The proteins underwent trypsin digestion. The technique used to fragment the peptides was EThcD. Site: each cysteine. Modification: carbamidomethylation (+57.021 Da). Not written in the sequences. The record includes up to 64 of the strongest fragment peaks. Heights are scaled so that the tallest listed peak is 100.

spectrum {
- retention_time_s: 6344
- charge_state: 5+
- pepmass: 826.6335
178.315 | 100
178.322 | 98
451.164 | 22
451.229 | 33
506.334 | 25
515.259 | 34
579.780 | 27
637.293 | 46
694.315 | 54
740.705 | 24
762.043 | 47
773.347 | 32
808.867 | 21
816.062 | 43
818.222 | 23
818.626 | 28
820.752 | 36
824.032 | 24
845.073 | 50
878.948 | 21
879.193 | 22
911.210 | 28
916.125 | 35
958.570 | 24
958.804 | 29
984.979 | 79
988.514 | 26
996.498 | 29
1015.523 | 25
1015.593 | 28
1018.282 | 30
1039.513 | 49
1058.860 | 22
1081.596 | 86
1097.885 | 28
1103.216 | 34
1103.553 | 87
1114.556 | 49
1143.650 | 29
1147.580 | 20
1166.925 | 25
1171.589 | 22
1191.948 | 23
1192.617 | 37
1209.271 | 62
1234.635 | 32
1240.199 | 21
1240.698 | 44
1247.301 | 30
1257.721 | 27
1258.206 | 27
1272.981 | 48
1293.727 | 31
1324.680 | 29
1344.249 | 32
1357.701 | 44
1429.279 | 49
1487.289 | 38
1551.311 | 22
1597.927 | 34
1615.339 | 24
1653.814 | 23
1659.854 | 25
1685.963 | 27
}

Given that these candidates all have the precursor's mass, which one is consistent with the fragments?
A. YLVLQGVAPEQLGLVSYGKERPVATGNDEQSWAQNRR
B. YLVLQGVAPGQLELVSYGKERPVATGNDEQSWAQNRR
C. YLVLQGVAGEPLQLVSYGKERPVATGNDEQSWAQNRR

Best fit: B

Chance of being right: 99%
Ions assigned:
451.229: z7^2
506.334: c4
515.259: z8^2
579.780: z9^2
637.293: z10^2
694.315: z11^2
773.347: z13^2
808.867: z14^2
816.062: z21^3
845.073: z22^3
958.570: c9
958.804: z25^3
984.979: z17^2
996.498: z26^3
1015.593: c10
1081.596: c20^2
1143.650: c11
1171.589: y32^3
1191.948: c33^3
1234.635: c34^3
1240.199: b23-H2O^2
1240.698: b23-H2O^2+i
1324.680: c36^3
1429.279: c27^2
1551.311: c29^2
1597.927: c15
1615.339: c30^2